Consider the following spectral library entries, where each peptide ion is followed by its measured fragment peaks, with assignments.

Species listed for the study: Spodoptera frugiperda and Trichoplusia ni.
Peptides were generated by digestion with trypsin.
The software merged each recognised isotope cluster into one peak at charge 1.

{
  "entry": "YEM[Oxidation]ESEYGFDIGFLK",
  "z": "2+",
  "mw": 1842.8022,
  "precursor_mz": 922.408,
  "mz": [110.072, 120.044, 120.081, 129.102, 130.086, 136.076, 146.060, 147.113, 163.087, 167.082, 174.055, 175.119, 183.149, 185.092, 195.076, 199.071, 201.124, 202.086, 205.097, 213.087, 215.139, 234.124, 242.186, 249.090, 259.074, 260.197, 262.118, 265.118, 272.169, 277.085, 289.162, 293.113, 318.181, 320.124, 346.111, 364.117, 375.201, 376.147, 385.255, 388.115, 407.265, 422.137, 433.209, 440.148, 457.135, 464.287, 475.149, 483.185, 577.371, 609.317, 637.296, 692.400, 839.468, 893.558, 896.488, 1021.617, 1059.551, 1092.655, 1163.689, 1188.591, 1275.623, 1276.572, 1404.670, 1464.859],
  "int": [142, 81, 396, 242, 199, 1000, 89, 375, 159, 94, 269, 181, 67, 95, 130, 80, 74, 67, 86, 133, 95, 84, 64, 184, 431, 422, 126, 517, 130, 578, 273, 449, 158, 91, 157, 113, 171, 160, 68, 94, 170, 87, 98, 302, 66, 745, 75, 162, 580, 73, 73, 245, 92, 628, 526, 182, 477, 335, 343, 178, 209, 82, 75, 105],
  "ann": ["", "", "imm F", "y1-18", "y1-17", "imm Y", "", "y1", "", "", "", "", "", "", "", "", "", "", "int GF", "", "", "", "y2-18", "int EM[Oxidation]-28", "int EM[Oxidation]-18", "y2", "", "a2", "", "int EM[Oxidation]", "", "b2", "int IGF", "int GFD", "", "int M[Oxidation]ES", "", "b3-64", "", "", "y3", "b3-18", "int GFDI", "b3", "", "y4", "", "int YGFD", "y5", "", "", "y6", "y7", "", "y8", "", "y9", "", "", "y10", "y11", "", "y12", ""]
}
Reliability: 99%

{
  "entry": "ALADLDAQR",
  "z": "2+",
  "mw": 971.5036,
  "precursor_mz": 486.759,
  "mz": [110.072, 112.087, 115.087, 116.071, 120.081, 129.066, 129.102, 130.086, 131.118, 136.076, 141.066, 147.113, 157.134, 158.092, 159.077, 175.119, 185.128, 187.071, 187.108, 197.128, 199.181, 200.103, 201.123, 211.144, 215.139, 217.137, 223.155, 225.123, 226.119, 226.154, 229.118, 242.149, 243.134, 244.165, 256.165, 269.125, 286.151, 287.133, 303.177, 304.161, 339.176, 340.162, 344.145, 357.187, 371.192, 374.214, 403.230, 415.182, 472.208, 489.241, 490.261, 585.297, 599.305, 601.294, 602.325, 618.320, 700.328, 717.352, 720.403, 731.404, 770.380, 771.362, 788.389, 901.469],
  "int": [52, 19, 13, 20, 12, 13, 36, 14, 21, 19, 29, 23, 1000, 39, 24, 297, 446, 40, 12, 65, 19, 23, 37, 13, 214, 13, 47, 39, 14, 20, 37, 27, 87, 93, 27, 33, 51, 22, 26, 33, 13, 16, 16, 33, 29, 387, 28, 30, 19, 154, 214, 12, 103, 90, 376, 216, 15, 294, 49, 140, 15, 25, 685, 16],
  "ann": ["", "imm R-17", "", "", "", "", "", "", "", "", "", "", "a2", "y1-17", "int AD-28", "y1", "b2", "int AD", "", "", "", "int AQ", "int DL-28", "", "", "", "", "", "", "", "int DL", "", "", "", "b3", "", "y2-17", "", "y2", "", "", "", "int DLD", "y3-17", "b4", "y3", "", "int ADLD", "", "y4", "", "y5-17", "b6", "", "y5", "", "y6-17", "y6", "", "", "y7-18", "y7-17", "y7", "y8"]
}
Reliability: 99%

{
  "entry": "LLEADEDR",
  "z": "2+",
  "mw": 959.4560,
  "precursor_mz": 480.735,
  "mz": [110.072, 112.087, 115.087, 116.071, 120.081, 129.066, 129.102, 130.087, 136.076, 141.102, 147.113, 155.081, 157.134, 158.092, 169.097, 173.129, 175.119, 183.056, 183.076, 183.113, 183.149, 185.129, 193.097, 199.180, 200.139, 211.107, 212.102, 215.139, 227.175, 228.134, 235.075, 243.133, 244.165, 245.076, 251.150, 272.135, 273.118, 289.162, 290.145, 294.181, 298.103, 366.178, 419.188, 504.319, 515.293, 534.215, 588.288, 605.251, 628.378, 675.310, 701.361, 716.281, 734.294, 776.355, 847.379, 895.499, 923.491, 956.528, 959.551, 1043.559, 1114.596, 1194.622, 1211.652, 1325.691],
  "int": [160, 66, 45, 40, 83, 70, 265, 94, 165, 209, 118, 45, 297, 94, 97, 38, 599, 44, 38, 160, 47, 89, 59, 1000, 57, 87, 45, 97, 261, 105, 35, 71, 63, 51, 58, 61, 57, 203, 238, 71, 39, 46, 343, 63, 45, 116, 52, 367, 69, 95, 188, 218, 896, 272, 253, 37, 56, 45, 37, 260, 421, 109, 706, 90],
  "ann": ["", "imm R-17", "", "", "", "", "", "", "", "", "", "", "", "y1-17", "", "", "y1", "", "", "", "", "", "", "a2", "", "", "", "int LE-28", "b2", "", "", "int LE", "", "int DE", "", "y2-18", "y2-17", "", "y2", "", "", "", "y3", "", "", "y4", "", "y5", "", "", "", "y6-18", "y6", "", "y7", "", "", "", "", "", "", "", "", ""]
}
Reliability: 99%